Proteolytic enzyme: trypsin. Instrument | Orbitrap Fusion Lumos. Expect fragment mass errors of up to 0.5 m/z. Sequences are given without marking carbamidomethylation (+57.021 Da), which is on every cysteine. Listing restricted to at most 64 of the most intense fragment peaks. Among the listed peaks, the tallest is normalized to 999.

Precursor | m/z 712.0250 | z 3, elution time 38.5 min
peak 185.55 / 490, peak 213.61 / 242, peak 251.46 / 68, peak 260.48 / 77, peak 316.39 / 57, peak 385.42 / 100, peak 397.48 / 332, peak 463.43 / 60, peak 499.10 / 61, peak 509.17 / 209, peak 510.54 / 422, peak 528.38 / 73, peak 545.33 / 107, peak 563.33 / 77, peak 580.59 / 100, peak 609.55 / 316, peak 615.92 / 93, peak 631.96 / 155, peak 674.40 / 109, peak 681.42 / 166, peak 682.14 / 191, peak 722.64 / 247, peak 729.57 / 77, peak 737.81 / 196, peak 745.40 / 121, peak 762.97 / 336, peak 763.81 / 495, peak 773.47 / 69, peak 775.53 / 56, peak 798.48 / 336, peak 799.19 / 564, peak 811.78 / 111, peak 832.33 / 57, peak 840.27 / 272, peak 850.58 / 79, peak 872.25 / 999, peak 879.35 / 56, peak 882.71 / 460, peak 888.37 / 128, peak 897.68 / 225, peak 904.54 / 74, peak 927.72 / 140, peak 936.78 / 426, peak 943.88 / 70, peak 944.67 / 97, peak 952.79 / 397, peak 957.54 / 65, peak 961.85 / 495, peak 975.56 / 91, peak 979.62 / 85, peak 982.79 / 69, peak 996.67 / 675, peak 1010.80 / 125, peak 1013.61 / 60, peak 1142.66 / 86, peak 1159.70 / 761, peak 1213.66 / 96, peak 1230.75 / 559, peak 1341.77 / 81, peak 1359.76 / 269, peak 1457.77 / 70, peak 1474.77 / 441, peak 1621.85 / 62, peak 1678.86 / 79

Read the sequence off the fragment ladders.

Since the precursor at m/z 712.0250 has charge 3+, its neutral mass is 2133.053 Da.

We read the y series from the C-terminus, starting from water plus a proton (19.018):
y2 260.48: +241.46 = a gap, perhaps K/Q + L/I
y3 397.48: +137.00 = H
y4 510.54: +113.06 = L/I
y5 609.55: +99.01 = V
y6 722.64: +113.09 = L/I
y7 882.71: +160.07 = C(+57.02)
y8 996.67: +113.96 = N
y9 1159.70: +163.03 = Y
y10 1230.75: +71.05 = A
y11 1359.76: +129.01 = E
y12 1474.77: +115.01 = D
y13 1621.85: +147.08 = F
y14 1678.86: +57.01 = G
From the final y ion to the full peptide (MH+): 455.20 = an open gap

b-ion ladder, read starting at the N-terminus, from a single proton (1.007):
b? 775.53: +774.52 = an open gap
b? 904.54: +129.01 = E
b? 975.56: +71.02 = A

Combined: <455.20>GFDEAYNCLVLH<241.46>. These steps give only the mass of each gap. Leu and Ile weigh the same, so both are written L.

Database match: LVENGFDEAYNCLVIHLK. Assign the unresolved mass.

Gap 455.20 -> LVEN (455.238)
Gap 241.46 -> LK (241.179)
Its calculated mass is 2133.056 Da, and the precursor gives 2133.053.

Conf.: near certain, 99%
Matched peaks: 1159.70: y(9) | 996.67: y(8) | 1230.75: y(10) | 763.81: b(13)(2+) | 961.85: y(16)(2+) | 882.71: y(7) | 1474.77: y(12) | 510.54: y(4) | 952.79: y(16)-H2O(2+) | 397.48: y(3) | 609.55: y(5) | 840.27: y(14)(2+) | 1359.76: y(11) | 722.64: y(6) | 737.81: y(12)(2+) | 888.37: y(15)-H2O(2+) or y(15)-NH3(2+) | 811.78: y(13)(2+) | 580.59: y(9)(2+) | 615.92: y(10)(2+) | 975.56: b(9) | 1142.66: y(9)-NH3 | 979.62: y(8)-NH3 | 1341.77: y(11)-H2O | 1678.86: y(14) | 260.48: y(2) | 904.54: b(8) | 1457.77: y(12)-NH3 | 957.54: b(9)-H2O | 1621.85: y(13) | 499.10: y(8)(2+) | 775.53: b(7)